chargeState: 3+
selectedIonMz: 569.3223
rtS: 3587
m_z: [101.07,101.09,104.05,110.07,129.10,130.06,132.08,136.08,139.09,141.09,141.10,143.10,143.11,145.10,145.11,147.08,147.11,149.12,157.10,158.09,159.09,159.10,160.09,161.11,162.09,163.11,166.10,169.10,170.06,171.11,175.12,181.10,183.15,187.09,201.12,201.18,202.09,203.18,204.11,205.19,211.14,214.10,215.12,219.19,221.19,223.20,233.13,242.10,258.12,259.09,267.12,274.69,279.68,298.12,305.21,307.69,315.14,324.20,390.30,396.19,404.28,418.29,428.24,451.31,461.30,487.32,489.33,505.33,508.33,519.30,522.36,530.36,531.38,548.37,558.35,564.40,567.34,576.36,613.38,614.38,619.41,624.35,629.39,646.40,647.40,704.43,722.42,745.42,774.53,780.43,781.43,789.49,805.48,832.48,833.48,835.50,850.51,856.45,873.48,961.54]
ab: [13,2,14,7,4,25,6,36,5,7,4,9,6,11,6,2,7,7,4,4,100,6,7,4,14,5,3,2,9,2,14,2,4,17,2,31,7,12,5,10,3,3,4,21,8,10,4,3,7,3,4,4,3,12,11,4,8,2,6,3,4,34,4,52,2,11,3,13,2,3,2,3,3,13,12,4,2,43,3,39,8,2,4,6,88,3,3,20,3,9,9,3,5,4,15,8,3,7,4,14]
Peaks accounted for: imm(W) 159.09 | b4 647.40 | y1 451.31 | b3 576.36 | y2 614.38 | imm(Y) 136.08 | b1 418.29 | y3 745.42 | b5 833.48 | b6 961.54 | imm(M) 104.05 | a3 548.37 | imm(Q) 101.07 | b2 505.33 | b3-H2O 558.35 | intact tag 305.21 | b2-H2O 487.32 | a4 619.41 | internal WQ 315.14 | y4-NH3 856.45 | internal AW 258.12 | a1 390.30 | a5 805.48 | y4 873.48 | y2++ 307.69 | b4-H2O 629.39
First choice: (itraq8)-LSAAWQMYK(itraq8) (prob. 99%)
PTMs: an iTRAQ 8-plex tag on the N-terminus and an iTRAQ 8-plex tag on K9; Theoretical neutral mass: 1704.9483 Da; Matched intensity: 57%; Cleavages seen: 8 of 8; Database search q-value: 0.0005

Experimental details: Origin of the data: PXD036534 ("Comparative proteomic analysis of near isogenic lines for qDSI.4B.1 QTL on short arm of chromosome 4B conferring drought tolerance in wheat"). Sample species: Triticum aestivum. Conditions of this sample: strain: near-isogenic line pair qDSI.4B.1-8; material: flag leaf; time: 7 days after anthesis; fraction: 8. The peptides come from proteins digested with trypsin. The experiment used Q Exactive HF as its mass spectrometer.